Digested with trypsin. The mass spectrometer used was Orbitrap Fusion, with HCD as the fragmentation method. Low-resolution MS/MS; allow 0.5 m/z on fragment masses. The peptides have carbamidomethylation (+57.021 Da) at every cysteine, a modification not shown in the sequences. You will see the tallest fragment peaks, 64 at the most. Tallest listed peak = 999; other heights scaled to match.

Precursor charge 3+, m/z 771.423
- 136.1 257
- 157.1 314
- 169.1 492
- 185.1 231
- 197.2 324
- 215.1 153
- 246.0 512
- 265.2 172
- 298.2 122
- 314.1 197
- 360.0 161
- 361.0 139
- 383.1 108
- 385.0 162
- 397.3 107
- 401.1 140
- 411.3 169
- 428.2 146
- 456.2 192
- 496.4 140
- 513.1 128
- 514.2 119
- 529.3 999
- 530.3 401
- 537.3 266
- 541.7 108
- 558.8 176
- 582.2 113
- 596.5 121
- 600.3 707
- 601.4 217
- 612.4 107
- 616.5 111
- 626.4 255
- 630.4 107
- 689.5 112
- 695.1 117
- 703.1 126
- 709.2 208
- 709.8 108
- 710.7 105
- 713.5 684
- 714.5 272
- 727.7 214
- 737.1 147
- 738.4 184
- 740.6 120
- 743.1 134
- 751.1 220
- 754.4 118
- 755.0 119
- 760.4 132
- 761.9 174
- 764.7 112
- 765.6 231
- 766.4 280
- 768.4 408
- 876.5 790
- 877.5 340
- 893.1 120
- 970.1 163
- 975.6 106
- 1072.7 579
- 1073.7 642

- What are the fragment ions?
  y2	246.0
y5	529.3
y5²⁺	265.2
y6	600.3
y7	713.5
y8	876.5
y9	975.6
y10	1072.7
y14²⁺	737.1
b2	185.1
b3	314.1
b5	456.2
b7	626.4
a5	428.2
a2 or y1-H2O	157.1
parent-H2O³⁺	765.6
imm. Y	136.1
y5 M+1	530.3
y6 M+1	601.4
y7 M+1	714.5
y8 M+1	877.5

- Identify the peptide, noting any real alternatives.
  AIEAAGLTLADITPVYLAPADAR
Estimated probability: 0.99

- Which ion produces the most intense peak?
  m/z 529.3 is labelled y5, which refers to the last 5 residues (PADAR), charge 1+.

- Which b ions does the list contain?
  b2, b3, b5 and b7.

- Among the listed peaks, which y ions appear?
  y2, y5, y6, y7, y8, y9, y10 and y14.